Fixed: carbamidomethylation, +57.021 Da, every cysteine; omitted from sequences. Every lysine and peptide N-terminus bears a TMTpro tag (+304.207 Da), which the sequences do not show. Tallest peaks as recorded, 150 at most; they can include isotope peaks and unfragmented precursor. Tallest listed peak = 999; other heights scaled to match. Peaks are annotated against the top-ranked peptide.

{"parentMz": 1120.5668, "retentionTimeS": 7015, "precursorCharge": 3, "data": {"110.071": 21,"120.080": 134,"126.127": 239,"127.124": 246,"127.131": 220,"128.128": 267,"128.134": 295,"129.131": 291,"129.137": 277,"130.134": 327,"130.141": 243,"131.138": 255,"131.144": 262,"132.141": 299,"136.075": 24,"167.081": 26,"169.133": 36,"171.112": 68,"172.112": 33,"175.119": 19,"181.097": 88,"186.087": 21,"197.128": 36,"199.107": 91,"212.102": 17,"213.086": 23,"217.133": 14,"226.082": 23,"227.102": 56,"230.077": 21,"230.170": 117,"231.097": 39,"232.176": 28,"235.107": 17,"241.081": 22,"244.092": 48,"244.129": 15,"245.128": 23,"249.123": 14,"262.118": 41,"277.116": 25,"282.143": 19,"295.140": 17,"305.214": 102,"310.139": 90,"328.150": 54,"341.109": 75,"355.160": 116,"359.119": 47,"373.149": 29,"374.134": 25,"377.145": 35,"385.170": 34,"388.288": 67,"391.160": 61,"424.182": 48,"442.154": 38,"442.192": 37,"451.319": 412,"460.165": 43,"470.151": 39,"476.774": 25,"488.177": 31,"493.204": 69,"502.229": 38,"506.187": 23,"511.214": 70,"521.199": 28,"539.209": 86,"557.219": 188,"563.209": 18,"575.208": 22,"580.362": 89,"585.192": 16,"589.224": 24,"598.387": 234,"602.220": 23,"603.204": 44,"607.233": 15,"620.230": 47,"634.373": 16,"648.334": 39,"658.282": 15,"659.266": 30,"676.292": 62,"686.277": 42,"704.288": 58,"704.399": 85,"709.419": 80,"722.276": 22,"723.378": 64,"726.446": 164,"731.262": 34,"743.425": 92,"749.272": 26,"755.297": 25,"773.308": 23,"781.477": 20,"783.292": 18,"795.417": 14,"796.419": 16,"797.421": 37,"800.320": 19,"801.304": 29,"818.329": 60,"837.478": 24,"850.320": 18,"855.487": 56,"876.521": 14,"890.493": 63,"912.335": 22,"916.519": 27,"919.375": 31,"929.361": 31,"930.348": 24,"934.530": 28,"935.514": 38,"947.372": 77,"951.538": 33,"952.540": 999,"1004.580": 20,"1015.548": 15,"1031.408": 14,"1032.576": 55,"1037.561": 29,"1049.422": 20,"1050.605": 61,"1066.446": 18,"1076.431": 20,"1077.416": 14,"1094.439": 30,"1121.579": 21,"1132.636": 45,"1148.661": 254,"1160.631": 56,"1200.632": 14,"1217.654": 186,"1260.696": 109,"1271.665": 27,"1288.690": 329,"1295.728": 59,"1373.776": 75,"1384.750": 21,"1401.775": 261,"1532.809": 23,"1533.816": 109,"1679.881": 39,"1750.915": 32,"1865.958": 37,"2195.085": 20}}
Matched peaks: y1 +K at 451.319 | y2 +E at 580.362 | y3 +Y at 743.425 | y4 +F at 890.493 | y5 +F at 1037.561 | b3 +RQD at 704.399 | b6 +SLQ at 1032.576 | b7 +Q at 1160.631 | b8 +G at 1217.654 | b9 +A at 1288.690 | b10 +L at 1401.775 | b11 +M at 1532.809 | b12 +F at 1679.881 | b13 +A at 1750.915 | b6-NH3 at 1015.548 | b8-NH3 at 1200.632 | b9-NH3 at 1271.665 | b10-NH3 at 1384.750 | a6 at 1004.580 | a7 at 1132.636 | a9 at 1260.696 | a10 at 1373.776 | imm. F at 120.080 | imm. Y at 136.075 | whole tag at 305.214 | tag reporter at 126.127 | tag reporter at 127.124 | tag reporter at 127.131 | tag reporter at 128.128 | tag reporter at 128.134 | tag reporter at 129.131 | tag reporter at 129.137 | tag reporter at 130.134 | tag reporter at 130.141 | tag reporter at 131.138 | tag reporter at 131.144 | tag reporter at 132.141
Proposed peptide: RQDSLQQGALMFANAEEEFFYEK
Conf.: confident
Modified residues: only the fixed ones | Chemical formula: C138[13C]14H229N33[15N]4O46S | Bond coverage: 14 of 22 | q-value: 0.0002 | Protein match: BRCA2 and CDKN1A-interacting protein (Bccip, Q9CWI3) | Residues: 239-261

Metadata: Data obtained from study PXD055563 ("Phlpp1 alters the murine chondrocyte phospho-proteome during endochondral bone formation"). Sample from Mus musculus. Sample conditions: material: chondrocytes; extract: total protein (unenriched); fraction: 11. Proteins were proteolysed with trypsin. Spectra were acquired on Orbitrap Fusion Lumos.